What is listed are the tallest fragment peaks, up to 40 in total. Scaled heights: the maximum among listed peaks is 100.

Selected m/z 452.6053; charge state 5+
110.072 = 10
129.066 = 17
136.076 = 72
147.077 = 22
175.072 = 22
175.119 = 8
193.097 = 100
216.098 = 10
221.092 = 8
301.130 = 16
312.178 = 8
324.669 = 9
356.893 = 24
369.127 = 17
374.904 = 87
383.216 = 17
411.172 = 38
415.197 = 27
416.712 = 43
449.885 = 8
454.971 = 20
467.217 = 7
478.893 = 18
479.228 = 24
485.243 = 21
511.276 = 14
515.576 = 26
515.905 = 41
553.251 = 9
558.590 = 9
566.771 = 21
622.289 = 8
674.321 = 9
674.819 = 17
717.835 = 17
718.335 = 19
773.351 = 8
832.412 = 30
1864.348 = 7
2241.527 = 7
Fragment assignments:
175.119 y1
312.178 y2
383.216 y3
511.276 y4
324.669 y5 2+
832.412 y7
416.712 y7 2+
485.243 y8 2+
566.771 y9 2+
674.321 y11 2+
449.885 y11 3+
717.835 y12 2+
478.893 y12 3+
622.289 y16 3+
221.092 b2
718.335 y6-NH3
773.351 y13-NH3 2+
193.097 a2
147.077 SS-CO internal
175.072 SS internal
216.098 SQ internal
301.130 YH internal
110.072 immonium H
136.076 immonium Y
479.228 y12 3+ isotope
Hits:
- GYSSSSQQSSQYHPSHQAHR (prob. 99%)
Formula: C93H135N33O34
Calculated monoisotopic mass: 2257.9849 Da
Error: +2.3 ppm
Intensity explained: 61%
Bonds covered: 12 of 19
Protein's organism: Homo sapiens
Neutral mass: 2257.990 Da
Stretches of unproven order: G1-Y2, S5-Q8, S10-Q11, P14-S15

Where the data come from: Organism: Homo sapiens. Fragmentation method: HCD.